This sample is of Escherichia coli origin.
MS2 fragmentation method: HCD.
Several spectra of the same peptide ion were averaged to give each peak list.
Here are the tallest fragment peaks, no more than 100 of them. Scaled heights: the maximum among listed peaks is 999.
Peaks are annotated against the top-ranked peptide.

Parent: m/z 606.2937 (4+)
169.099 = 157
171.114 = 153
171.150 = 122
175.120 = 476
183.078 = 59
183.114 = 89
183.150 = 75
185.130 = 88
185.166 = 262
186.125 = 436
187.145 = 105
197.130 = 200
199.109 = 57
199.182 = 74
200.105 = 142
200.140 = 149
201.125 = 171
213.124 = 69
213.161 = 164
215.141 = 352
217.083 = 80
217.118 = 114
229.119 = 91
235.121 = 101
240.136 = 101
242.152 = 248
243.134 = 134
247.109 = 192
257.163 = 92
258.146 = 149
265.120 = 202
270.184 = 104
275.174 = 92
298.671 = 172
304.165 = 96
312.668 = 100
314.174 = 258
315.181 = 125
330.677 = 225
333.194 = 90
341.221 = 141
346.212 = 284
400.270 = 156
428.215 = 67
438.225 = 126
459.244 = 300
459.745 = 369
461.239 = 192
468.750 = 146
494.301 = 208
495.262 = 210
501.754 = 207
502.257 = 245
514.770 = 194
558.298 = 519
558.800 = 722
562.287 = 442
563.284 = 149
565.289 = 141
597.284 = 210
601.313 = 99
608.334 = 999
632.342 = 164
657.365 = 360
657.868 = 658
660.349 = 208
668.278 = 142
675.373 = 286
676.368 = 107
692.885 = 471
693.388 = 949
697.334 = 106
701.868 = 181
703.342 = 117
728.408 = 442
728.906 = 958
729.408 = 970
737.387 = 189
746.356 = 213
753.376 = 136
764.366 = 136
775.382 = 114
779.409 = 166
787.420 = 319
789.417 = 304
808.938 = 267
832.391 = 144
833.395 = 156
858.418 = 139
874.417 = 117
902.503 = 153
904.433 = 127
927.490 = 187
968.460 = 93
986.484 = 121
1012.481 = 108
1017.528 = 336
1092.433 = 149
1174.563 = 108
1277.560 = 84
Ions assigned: 275.17 y2 +QK; 346.21 y3 +A; 461.24 y4 +D; 562.29 y5 +T; 675.37 y6 +L; 789.42 y7 +N; 902.50 y8 +L; 1017.53 y9 +D; 968.46 y16^2; 697.33 y18^3 +GP; 746.36 y19^3 +F; 186.13 b2 +GK; 333.19 b3 +F; 312.67 b6^2 +GPH; 753.38 b7 +E; 1277.56 b11; 257.16 y2-H2O; 258.15 y2-NH3; 657.37 y6-H2O; 1174.56 y20-NH3^2; 169.10 b2-NH3; 315.18 b3-H2O; 341.22 internal LNL; 563.28 y5 M+1; 676.37 y6 M+1
Matches:
1. GKFGPHEDMMFKDLNLTDAQK [secure, 99%]
Modifications: none; Chemical formula: C106H164N28O33S2; Calculated mass: 2421.1457 Da; Bonds covered: 14 of 20